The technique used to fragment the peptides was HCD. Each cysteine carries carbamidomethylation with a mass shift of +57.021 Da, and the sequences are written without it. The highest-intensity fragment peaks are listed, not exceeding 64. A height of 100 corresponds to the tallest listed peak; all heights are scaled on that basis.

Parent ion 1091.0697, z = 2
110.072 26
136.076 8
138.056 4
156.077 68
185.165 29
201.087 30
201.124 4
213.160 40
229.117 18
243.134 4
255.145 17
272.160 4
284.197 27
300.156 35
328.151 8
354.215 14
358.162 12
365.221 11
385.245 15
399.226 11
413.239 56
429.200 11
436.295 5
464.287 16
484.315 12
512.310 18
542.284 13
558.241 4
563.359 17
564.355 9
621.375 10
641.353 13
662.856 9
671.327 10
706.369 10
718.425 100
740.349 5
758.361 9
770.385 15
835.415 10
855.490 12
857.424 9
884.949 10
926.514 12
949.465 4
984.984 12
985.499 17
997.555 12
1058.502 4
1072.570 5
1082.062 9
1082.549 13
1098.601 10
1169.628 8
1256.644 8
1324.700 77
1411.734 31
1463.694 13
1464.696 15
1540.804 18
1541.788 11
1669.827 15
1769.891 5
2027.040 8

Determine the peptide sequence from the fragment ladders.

Precursor neutral mass is 2180.125 Da (m/z 1091.0697, charge state 2+).

From the C-terminus, the y series, with water plus one proton (19.018) as its origin:
y1 156.077: +137.059 = H
y2 255.145: +99.068 = V
y3 354.215: +99.070 = V
y5 564.355: +210.140 = a gap that could be L/I + P
y6 621.375: +57.020 = G
y7 718.425: +97.050 = P
y8 855.490: +137.065 = H
y9 926.514: +71.024 = A
y10 997.555: +71.041 = A
y11 1098.601: +101.046 = T
y13 1324.700: +226.099 = a gap that could be E + P
y14 1411.734: +87.034 = S
y16 1669.827: +258.093 = perhaps E + E
MH+ minus the last y ion: 511.31 = a gap, left open

The b ladder begins at 1.007 (a proton) and is read from the N-terminus:
b2 213.160: +212.153 = a gap that could be L/I + V
b3 284.197: +71.037 = A
b4 413.239: +129.042 = E
b5 512.310: +99.071 = V
b6 641.353: +129.043 = E
b7 770.385: +129.032 = E
b8 857.424: +87.039 = S
b ion 1463.694: +606.270 = a gap, left open

Together the steps give <gap 212.153>AEVEES<gap 226.099>TAAHPG<gap 210.140>VVH, with each open stretch written as its mass.

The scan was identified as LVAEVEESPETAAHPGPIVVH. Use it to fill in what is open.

212.153: LV, 212.152 by calculation
226.099: PE, 226.095 by calculation
210.140: PI, 210.137 by calculation
Calculated mass 2180.111 Da; observed 2180.125 Da.

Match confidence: very high, 99%
Peak annotations:
110.072  H immonium
156.077  y1
185.165  a2
201.087  internal AE
201.124  internal EV-CO
213.160  b2
229.117  internal EV
255.145  y2
284.197  b3
300.156  internal VAE
328.151  internal PET
354.215  y3
358.162  internal EVE
365.221  internal PGPI
385.245  a4
399.226  internal VAEV
413.239  b4
429.200  internal AEVE
464.287  internal PGPIV
484.315  a5
512.310  b5
563.359  internal PGPIVV
564.355  y5
621.375  y6
641.353  b6
662.856  y13++
706.369  y14++
718.425  y7
770.385  b7
835.415  y16++
855.490  y8
857.424  b8
884.949  y17++
926.514  y9
949.465  y18++
984.984  y19++
997.555  y10
1082.062  precursor-H2O++
1082.549  precursor-NH3++
1098.601  y11
1324.700  y13
1411.734  y14
1463.694  b14
1464.696  b14 isotope
1540.804  y15
1669.827  y16